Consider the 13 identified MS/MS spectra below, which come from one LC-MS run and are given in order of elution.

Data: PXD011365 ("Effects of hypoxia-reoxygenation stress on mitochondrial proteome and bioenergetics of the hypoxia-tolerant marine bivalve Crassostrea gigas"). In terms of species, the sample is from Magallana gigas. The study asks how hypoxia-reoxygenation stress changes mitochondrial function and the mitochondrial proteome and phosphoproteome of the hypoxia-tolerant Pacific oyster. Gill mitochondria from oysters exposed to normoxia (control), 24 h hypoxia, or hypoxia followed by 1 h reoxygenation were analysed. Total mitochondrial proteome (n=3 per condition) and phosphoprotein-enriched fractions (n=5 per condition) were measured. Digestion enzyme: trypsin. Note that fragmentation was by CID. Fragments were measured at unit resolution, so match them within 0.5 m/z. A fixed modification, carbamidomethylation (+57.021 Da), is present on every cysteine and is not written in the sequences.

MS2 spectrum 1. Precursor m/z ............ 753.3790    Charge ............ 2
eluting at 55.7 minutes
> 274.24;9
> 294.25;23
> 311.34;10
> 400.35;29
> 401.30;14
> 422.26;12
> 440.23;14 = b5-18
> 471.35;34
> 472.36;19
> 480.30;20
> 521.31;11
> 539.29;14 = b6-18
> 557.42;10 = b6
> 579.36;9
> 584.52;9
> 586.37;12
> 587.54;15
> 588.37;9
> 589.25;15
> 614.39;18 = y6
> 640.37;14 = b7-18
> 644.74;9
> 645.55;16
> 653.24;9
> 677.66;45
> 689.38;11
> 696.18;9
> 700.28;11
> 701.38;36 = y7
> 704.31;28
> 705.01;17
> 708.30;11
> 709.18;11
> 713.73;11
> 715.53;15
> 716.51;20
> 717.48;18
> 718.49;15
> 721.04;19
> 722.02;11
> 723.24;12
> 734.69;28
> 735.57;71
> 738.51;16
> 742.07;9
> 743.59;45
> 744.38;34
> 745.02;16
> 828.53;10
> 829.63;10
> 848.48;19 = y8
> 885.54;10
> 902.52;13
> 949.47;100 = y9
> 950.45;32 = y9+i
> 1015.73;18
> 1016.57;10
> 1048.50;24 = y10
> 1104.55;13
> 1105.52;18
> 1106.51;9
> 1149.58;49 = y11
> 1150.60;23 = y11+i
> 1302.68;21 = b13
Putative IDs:
1. EAGVTVTM(+15.99)SPAEIGK, 99%
Calculated monoisotopic mass: 1504.7443 Da; Backbone bonds with an ion: 7 of 14; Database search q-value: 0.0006; Precursor neutral mass: 1504.743 Da; Residues whose order the peaks leave open: E1-V4, P10-I13, G14-K15

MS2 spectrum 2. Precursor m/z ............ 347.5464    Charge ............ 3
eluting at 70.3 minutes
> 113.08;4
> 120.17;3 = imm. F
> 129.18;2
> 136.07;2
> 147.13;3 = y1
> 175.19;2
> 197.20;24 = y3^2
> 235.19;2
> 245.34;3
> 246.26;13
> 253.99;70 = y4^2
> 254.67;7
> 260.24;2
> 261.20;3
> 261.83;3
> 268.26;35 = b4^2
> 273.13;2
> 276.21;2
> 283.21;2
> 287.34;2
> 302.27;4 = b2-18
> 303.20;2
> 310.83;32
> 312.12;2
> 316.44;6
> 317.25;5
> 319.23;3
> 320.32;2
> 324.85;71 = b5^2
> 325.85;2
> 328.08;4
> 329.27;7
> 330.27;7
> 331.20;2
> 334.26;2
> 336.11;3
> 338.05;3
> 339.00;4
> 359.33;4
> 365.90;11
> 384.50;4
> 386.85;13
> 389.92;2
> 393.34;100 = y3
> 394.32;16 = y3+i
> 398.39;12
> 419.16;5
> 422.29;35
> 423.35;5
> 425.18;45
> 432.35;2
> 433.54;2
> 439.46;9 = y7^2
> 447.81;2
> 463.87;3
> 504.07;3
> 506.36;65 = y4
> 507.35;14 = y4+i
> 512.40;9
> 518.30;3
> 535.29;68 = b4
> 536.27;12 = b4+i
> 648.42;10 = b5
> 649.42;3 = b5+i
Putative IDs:
1. YRKSLVFK, 98%
Calculated monoisotopic mass: 1039.6179 Da; Backbone bonds with an ion: 4 of 7; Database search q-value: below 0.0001; From protein: Elongation of very long chain fatty acids protein (A0A8W8NFD2); Precursor neutral mass: 1039.617 Da; Residues whose order the peaks leave open: R2-S4, V6-F7

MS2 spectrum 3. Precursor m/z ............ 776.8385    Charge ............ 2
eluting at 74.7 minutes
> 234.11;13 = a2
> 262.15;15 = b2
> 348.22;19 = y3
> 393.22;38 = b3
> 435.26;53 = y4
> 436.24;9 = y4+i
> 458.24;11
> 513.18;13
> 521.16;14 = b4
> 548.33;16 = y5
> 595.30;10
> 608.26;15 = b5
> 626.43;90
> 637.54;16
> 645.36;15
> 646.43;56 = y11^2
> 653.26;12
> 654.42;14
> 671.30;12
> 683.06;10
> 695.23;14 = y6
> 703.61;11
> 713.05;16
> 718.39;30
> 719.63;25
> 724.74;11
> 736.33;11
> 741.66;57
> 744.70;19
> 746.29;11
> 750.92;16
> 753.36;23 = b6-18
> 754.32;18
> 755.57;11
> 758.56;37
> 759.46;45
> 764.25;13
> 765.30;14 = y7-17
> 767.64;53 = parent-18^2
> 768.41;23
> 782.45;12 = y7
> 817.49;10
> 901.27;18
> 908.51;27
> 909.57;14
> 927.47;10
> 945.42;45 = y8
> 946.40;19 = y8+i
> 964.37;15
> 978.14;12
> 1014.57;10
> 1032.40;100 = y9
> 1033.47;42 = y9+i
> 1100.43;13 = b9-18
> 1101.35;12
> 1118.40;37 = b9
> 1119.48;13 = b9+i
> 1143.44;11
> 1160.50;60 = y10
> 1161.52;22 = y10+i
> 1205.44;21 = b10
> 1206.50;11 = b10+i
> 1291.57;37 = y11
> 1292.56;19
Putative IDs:
1. NFMQSYSM(+15.99)ISSNK, 99%
Calculated monoisotopic mass: 1551.6698 Da; Backbone bonds with an ion: 9 of 12; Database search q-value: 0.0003; Precursor neutral mass: 1551.662 Da; Residues whose order the peaks leave open: N1-F2, S11-K13

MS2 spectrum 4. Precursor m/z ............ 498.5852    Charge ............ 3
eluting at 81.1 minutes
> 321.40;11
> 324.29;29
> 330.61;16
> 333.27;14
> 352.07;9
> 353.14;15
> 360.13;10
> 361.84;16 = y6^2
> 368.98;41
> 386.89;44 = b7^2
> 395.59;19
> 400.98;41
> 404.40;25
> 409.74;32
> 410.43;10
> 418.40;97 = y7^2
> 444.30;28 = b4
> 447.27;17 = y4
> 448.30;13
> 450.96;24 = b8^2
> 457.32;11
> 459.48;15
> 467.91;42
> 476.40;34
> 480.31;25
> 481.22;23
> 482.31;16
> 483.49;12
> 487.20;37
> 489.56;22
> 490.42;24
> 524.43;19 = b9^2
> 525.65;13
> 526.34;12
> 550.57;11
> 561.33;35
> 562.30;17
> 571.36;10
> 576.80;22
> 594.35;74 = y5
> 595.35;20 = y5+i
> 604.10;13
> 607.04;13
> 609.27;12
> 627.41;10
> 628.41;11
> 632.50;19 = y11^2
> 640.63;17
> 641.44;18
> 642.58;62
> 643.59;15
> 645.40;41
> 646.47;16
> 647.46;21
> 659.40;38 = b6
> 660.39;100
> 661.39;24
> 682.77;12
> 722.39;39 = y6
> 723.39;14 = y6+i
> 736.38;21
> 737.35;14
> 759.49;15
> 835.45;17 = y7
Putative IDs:
1. MVNVSQLQFENGK, 99%
Calculated monoisotopic mass: 1492.7344 Da; Backbone bonds with an ion: 6 of 12; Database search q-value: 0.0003; Precursor neutral mass: 1492.734 Da; Residues whose order the peaks leave open: M1-V2, N3-V4, S5-Q6, E10-K13

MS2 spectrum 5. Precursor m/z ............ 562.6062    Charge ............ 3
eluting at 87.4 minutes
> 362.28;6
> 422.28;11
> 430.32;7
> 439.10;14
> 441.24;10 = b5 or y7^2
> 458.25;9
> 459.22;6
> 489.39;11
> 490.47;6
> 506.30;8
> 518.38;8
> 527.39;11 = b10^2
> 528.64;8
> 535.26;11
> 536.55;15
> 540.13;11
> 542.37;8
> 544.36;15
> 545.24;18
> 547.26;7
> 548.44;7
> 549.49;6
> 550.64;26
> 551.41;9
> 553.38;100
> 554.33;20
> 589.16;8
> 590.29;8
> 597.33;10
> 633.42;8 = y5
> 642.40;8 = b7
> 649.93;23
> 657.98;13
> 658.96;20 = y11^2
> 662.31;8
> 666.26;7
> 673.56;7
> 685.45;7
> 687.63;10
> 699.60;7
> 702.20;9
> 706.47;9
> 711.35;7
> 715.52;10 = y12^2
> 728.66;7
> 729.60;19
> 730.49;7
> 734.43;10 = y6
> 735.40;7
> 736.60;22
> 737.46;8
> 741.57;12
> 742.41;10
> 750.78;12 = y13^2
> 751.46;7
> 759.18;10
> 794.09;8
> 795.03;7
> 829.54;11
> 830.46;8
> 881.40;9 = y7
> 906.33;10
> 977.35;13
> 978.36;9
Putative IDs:
1. NAAIANSYFTCAINR, 90%
Calculated monoisotopic mass: 1684.7991 Da; Backbone bonds with an ion: 7 of 14; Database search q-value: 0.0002; Precursor neutral mass: 1684.797 Da; Residues whose order the peaks leave open: N1-A2, A5-S7, C11-R15

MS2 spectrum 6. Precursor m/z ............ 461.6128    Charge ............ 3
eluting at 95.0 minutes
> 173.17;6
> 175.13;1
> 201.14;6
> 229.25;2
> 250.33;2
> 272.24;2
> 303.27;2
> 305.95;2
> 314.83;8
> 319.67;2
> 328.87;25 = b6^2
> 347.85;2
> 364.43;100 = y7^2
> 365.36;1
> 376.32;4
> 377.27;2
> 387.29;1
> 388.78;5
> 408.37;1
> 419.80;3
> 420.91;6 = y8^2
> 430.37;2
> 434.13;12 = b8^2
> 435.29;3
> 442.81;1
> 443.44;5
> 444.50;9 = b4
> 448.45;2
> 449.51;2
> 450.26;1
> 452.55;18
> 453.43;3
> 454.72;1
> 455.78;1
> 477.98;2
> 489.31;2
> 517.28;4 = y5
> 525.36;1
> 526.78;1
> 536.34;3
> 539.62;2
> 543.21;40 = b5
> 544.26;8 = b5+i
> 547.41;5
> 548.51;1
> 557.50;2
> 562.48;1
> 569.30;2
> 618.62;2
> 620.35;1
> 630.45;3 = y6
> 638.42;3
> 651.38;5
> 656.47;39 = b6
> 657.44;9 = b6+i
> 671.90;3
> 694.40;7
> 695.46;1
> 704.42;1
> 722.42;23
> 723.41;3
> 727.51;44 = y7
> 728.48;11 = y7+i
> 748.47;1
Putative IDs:
1. DKLSVLPLDAAIK, 99%
Calculated monoisotopic mass: 1381.8181 Da; Backbone bonds with an ion: 5 of 12; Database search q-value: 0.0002; Precursor neutral mass: 1381.817 Da; Residues whose order the peaks leave open: D1-S4, D9-K13

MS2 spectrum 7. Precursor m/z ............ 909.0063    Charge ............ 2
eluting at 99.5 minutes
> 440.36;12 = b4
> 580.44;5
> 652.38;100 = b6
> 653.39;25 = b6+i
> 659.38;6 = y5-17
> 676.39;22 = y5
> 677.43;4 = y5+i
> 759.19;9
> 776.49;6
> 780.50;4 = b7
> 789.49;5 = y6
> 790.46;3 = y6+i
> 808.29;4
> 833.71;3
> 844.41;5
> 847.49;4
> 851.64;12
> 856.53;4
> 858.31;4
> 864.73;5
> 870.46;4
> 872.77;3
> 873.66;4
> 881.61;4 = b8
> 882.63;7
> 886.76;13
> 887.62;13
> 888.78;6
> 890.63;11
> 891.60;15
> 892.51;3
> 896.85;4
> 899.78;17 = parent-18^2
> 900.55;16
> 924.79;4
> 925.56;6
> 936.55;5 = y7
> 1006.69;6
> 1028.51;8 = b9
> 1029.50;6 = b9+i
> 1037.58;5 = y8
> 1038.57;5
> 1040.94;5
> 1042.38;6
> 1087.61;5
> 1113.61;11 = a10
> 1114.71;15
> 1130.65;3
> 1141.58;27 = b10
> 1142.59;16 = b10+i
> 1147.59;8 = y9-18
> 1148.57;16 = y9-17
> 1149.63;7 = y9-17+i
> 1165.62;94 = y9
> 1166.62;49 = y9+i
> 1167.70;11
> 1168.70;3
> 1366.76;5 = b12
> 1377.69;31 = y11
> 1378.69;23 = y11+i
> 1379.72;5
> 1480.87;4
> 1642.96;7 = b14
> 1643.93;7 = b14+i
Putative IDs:
1. VLARPDQTFLPQIYR, 99%
Calculated monoisotopic mass: 1815.9996 Da; Backbone bonds with an ion: 8 of 14; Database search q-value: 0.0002; From protein: Prohibitin (A0A8W8K0N9); Precursor neutral mass: 1815.998 Da; Residues whose order the peaks leave open: V1-R4, P5-D6, P11-Q12, I13-Y14

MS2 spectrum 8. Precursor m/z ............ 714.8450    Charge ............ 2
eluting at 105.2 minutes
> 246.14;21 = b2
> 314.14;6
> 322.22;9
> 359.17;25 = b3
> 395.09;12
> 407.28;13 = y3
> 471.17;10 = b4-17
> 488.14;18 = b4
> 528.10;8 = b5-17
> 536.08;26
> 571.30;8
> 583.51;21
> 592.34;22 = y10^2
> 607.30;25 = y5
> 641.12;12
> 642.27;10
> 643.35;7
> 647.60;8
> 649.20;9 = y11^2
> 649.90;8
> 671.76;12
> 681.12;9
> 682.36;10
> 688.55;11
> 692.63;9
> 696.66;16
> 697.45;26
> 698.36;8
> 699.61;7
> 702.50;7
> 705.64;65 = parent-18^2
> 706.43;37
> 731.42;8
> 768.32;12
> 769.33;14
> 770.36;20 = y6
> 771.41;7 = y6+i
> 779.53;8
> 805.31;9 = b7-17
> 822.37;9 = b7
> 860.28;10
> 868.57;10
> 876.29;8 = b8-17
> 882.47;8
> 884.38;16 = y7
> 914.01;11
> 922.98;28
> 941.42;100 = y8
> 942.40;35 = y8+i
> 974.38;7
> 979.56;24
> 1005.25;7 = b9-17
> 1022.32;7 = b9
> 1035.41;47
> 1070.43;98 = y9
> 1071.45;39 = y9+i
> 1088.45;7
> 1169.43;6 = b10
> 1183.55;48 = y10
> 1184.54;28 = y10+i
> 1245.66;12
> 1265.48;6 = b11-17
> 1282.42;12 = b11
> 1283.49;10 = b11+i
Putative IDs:
1. MNIEGNYAEFLK, 99%
Calculated monoisotopic mass: 1427.6755 Da; Backbone bonds with an ion: 10 of 11; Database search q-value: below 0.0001; Precursor neutral mass: 1427.675 Da; Residues whose order the peaks leave open: A8-E9

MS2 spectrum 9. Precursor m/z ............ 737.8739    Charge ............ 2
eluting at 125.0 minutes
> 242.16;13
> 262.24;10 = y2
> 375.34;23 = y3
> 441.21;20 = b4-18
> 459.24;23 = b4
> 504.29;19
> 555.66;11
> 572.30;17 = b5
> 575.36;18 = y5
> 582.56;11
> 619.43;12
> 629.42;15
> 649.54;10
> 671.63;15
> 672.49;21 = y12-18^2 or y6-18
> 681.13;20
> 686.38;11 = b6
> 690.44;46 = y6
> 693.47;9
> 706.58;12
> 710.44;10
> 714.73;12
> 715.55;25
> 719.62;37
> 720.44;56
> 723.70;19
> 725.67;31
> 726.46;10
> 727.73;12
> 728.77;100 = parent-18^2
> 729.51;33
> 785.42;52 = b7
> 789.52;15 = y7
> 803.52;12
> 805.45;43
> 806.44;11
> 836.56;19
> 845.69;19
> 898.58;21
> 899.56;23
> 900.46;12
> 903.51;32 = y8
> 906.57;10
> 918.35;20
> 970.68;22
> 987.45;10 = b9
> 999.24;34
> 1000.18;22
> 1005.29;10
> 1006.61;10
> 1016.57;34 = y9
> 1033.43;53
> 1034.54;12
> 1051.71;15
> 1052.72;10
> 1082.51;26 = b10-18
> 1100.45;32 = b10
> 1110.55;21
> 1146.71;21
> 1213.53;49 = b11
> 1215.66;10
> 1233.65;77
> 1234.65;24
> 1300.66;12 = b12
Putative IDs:
1. (+42.01)-ADTELNVDSIISR, 99%
Calculated monoisotopic mass: 1473.7311 Da; Backbone bonds with an ion: 9 of 12; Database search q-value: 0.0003; From protein: Serine/threonine-protein phosphatase (CGI_10020764, K1QB83); Precursor neutral mass: 1473.733 Da; Residues whose order the peaks leave open: A1-E4

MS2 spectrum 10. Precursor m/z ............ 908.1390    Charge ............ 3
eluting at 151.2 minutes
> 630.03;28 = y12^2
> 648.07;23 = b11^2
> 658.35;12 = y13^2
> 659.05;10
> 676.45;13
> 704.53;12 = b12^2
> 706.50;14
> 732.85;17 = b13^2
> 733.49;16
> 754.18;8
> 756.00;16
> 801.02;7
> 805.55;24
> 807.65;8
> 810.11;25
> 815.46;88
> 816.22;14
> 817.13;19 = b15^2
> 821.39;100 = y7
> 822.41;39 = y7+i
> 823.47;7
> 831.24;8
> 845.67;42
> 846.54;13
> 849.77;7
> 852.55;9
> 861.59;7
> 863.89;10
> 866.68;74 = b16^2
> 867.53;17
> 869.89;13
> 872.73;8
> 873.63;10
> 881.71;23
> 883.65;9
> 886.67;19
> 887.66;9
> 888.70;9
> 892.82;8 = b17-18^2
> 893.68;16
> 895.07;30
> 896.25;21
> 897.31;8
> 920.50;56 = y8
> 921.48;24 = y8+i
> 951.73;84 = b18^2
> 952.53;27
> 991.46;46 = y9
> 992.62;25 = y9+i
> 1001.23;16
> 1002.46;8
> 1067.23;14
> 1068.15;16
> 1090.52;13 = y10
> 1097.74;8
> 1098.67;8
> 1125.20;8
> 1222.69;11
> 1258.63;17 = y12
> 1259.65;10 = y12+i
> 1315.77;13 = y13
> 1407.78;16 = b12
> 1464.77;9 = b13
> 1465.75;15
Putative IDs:
1. YIYDRCPALAAIGPAVAVPDYASLR, 90%
Calculated monoisotopic mass: 2721.3949 Da; Backbone bonds with an ion: 7 of 24; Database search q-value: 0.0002; Precursor neutral mass: 2721.395 Da; Residues whose order the peaks leave open: Y1-A11, P14-A15, P19-R25

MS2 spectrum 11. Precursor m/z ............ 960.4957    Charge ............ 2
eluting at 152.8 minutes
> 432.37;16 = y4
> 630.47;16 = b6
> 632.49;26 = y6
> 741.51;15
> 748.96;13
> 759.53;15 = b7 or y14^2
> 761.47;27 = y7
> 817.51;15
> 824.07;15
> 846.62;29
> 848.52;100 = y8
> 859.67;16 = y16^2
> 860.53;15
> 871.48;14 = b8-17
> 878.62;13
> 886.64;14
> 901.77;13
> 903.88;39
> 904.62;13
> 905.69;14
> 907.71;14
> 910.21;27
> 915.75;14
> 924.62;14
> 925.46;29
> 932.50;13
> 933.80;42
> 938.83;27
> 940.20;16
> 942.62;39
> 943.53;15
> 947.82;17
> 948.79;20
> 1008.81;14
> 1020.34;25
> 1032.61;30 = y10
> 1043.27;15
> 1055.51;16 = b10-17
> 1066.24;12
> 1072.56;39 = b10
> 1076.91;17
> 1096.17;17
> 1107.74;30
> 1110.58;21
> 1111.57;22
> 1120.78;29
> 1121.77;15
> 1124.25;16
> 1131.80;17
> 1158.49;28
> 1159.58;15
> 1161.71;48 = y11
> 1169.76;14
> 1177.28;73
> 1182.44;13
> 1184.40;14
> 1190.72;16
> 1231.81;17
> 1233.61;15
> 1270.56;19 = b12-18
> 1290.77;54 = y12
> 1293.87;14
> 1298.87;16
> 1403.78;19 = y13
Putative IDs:
1. SDVTNLEEALSESITIAK, 99%
Calculated monoisotopic mass: 1918.9735 Da; Backbone bonds with an ion: 9 of 17; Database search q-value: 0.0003; Precursor neutral mass: 1918.977 Da; Residues whose order the peaks leave open: S1-D2, V3-N5, A9-L10, S13-I14, T15-K18

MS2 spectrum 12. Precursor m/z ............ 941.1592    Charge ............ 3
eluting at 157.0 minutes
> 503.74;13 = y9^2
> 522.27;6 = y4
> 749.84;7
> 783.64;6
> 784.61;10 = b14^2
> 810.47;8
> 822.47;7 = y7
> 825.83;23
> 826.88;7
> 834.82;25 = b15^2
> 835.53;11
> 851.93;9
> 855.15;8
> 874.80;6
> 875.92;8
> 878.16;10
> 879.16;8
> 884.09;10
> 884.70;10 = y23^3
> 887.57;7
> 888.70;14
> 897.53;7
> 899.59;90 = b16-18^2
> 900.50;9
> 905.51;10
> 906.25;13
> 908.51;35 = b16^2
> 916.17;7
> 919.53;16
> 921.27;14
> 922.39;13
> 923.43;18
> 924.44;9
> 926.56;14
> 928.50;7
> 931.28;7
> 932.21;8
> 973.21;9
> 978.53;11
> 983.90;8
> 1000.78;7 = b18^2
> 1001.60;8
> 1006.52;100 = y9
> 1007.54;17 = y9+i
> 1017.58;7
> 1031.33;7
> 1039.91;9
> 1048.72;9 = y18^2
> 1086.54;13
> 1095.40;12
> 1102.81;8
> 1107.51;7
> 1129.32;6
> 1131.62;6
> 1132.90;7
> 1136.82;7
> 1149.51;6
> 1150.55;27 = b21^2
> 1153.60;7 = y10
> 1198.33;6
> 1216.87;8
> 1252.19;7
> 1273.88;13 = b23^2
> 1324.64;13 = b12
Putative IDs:
1. VAELEAIVEKEIQDTFPSSNVFVTR, 90%
Calculated monoisotopic mass: 2820.4545 Da; Backbone bonds with an ion: 9 of 24; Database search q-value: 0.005; From protein: Protein G7c (CGI_10009101, K1PK36); Precursor neutral mass: 2820.456 Da; Residues whose order the peaks leave open: V1-A2, E3-I7, V8-I12, Q13-D14, P17-S18, S19-V21, F22-V23, T24-R25

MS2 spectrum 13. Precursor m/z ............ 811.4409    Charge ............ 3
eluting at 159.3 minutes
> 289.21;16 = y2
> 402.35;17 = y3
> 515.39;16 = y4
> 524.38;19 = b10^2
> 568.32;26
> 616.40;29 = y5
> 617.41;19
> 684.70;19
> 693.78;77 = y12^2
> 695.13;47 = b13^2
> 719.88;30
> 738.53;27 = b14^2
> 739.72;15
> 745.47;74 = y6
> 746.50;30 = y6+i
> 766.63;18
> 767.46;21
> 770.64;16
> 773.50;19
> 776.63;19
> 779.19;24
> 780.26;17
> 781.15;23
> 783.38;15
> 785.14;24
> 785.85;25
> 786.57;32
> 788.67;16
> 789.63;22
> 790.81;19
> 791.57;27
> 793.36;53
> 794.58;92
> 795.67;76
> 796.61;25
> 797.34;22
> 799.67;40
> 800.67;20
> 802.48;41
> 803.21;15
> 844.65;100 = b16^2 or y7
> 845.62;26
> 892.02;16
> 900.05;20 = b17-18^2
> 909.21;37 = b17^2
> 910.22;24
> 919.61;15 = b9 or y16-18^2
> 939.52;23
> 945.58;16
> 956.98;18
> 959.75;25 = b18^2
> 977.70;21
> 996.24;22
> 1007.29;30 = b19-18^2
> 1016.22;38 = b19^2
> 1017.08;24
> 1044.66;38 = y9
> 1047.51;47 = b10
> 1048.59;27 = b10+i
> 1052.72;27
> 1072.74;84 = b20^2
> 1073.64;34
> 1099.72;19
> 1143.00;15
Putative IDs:
1. GSHVVPNDLQPMISLVETILNR, 90%
Calculated monoisotopic mass: 2431.2893 Da; Backbone bonds with an ion: 8 of 21; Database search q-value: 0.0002; From protein: protein-tyrosine-phosphatase (A0A8W8MI26); Precursor neutral mass: 2431.301 Da; Residues whose order the peaks leave open: G1-Q10, P11-I13, L15-V16, N21-R22